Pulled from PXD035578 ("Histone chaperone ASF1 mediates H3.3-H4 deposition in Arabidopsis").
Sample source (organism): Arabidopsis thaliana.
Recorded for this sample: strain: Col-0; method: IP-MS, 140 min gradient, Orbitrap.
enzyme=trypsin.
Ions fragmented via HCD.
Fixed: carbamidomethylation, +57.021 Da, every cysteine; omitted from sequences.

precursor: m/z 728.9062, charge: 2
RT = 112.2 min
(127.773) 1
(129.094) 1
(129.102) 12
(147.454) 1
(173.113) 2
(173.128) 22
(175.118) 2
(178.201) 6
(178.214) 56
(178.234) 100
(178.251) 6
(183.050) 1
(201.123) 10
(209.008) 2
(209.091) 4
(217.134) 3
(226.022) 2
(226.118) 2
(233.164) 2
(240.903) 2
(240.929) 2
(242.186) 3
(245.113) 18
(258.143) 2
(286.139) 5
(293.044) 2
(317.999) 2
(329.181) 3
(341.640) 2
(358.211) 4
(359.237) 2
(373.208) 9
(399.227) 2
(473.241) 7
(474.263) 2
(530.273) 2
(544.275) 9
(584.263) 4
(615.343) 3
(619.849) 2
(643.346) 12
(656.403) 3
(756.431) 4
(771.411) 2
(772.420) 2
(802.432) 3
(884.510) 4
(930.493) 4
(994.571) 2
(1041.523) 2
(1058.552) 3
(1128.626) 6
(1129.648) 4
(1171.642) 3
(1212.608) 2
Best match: SIQPFLDAVIKPE, 0.99
PTMs: none
Theoretical neutral mass: 1455.7973 Da
Intensity explained: 30%
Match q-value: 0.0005
Neutral mass: 1455.798 Da
Cleavage: one end was not made by the enzyme
Order not fixed by the main ion series: S1-I2, P4-F5, L6-D7, A8-I10, P12-E13
Marked peaks:
m/z 173.13: a2
m/z 201.12: b2
m/z 245.11: y2
m/z 286.14: DAV internal
m/z 329.18: b3
m/z 358.21: PFL internal
m/z 373.21: y3
m/z 473.24: PFLD internal
m/z 544.28: PFLDA internal
m/z 619.85: y11-H2O^2+
m/z 643.35: PFLDAV internal
m/z 656.40: y6
m/z 884.51: y8
m/z 1128.63: y10